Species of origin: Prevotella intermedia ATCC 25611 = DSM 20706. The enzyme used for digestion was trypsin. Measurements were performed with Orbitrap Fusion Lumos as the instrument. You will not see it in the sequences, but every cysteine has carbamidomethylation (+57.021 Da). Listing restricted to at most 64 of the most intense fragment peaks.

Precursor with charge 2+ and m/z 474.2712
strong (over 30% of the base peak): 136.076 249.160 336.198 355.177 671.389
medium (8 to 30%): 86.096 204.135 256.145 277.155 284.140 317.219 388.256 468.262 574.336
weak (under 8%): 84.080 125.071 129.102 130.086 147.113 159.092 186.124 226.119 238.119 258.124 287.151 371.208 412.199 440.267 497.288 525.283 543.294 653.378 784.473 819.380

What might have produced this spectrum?
YLPWALGK (high, 99%)

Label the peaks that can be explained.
{"136.076": "Y immonium", "249.160": "a2", "671.389": "y6", "355.177": "int. PWA", "336.198": "y6++", "388.256": "y4", "284.140": "int. PW", "574.336": "y5", "86.096": "L/I immonium", "317.219": "y3", "204.135": "y2", "256.145": "int. PW-CO", "468.262": "int. LPWA", "277.155": "b2", "129.102": "y1-H2O", "147.113": "y1", "525.283": "int. PWALG", "258.124": "int. WA", "186.124": "y2-H2O", "159.092": "W immonium", "84.080": "K-NH3 immonium", "130.086": "y1-NH3", "371.208": "int. WAL", "784.473": "y7"}

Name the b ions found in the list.
b2.

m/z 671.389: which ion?
m/z 671.389 represents y6, namely the last 6 residues (PWALGK), charge 1+.

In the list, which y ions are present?
y1, y2, y3, y4, y5, y6 and y7.

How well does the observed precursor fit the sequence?
Expected m/z 474.2711; deviation +0.2 ppm.